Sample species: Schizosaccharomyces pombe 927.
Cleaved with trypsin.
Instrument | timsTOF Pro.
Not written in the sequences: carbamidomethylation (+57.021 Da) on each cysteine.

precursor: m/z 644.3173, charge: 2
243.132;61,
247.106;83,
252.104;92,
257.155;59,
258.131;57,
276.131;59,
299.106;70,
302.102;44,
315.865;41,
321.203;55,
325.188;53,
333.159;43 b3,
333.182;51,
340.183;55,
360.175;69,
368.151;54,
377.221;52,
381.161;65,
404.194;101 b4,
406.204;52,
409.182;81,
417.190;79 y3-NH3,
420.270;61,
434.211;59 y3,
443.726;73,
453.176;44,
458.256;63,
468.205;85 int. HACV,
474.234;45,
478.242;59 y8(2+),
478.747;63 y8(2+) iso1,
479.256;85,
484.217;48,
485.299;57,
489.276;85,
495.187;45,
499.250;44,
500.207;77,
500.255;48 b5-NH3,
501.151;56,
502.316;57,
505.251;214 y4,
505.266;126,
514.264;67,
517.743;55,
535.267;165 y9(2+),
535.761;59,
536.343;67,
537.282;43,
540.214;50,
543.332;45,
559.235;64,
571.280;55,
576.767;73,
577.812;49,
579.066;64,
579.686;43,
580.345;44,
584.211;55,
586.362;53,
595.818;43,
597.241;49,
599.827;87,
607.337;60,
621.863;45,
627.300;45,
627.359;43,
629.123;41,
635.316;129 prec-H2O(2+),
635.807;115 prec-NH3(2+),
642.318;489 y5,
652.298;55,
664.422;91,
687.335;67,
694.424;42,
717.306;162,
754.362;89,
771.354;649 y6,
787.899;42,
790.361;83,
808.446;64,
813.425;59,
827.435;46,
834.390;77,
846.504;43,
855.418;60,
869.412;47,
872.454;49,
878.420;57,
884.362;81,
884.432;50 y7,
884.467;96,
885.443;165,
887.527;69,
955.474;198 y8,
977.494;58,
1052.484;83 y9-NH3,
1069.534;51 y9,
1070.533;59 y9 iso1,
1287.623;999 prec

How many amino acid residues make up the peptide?
11 residues in total.

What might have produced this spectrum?
FANALEHACVR (99%)

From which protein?
Probable isocitrate dehydrogenase [NADP], mitochondrial (idp1, O14254), residues 386 to 396.